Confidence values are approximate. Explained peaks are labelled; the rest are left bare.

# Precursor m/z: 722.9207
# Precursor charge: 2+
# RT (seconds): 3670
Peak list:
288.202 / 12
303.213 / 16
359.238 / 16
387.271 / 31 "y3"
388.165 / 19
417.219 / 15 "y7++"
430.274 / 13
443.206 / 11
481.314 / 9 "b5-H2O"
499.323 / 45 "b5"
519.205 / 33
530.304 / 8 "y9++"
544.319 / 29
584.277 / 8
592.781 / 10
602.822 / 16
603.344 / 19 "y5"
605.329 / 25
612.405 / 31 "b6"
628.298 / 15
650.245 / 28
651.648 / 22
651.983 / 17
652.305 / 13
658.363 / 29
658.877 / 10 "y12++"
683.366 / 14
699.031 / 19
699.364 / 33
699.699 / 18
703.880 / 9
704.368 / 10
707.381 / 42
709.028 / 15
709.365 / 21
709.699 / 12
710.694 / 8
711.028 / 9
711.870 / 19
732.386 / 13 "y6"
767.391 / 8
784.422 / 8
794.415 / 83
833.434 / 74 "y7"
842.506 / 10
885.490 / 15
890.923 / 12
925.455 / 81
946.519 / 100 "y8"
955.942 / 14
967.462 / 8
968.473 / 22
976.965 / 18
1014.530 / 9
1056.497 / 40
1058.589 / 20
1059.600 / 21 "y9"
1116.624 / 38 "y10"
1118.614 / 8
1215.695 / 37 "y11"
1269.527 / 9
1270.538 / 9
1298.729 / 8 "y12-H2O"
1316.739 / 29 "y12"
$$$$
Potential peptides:
1. KTVGIITETDIVR (confidence 0.60)
2. KTVGIITETDLVR (confidence 0.40)
These differ only by I and L, which have the same mass.
Neutral mass: 1443.827 Da

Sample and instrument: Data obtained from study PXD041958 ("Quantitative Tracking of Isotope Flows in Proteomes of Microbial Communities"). The protein sample was treated with trypsin for digestion. Fragment spectra were generated by CID and measured on LTQ Orbitrap Velos.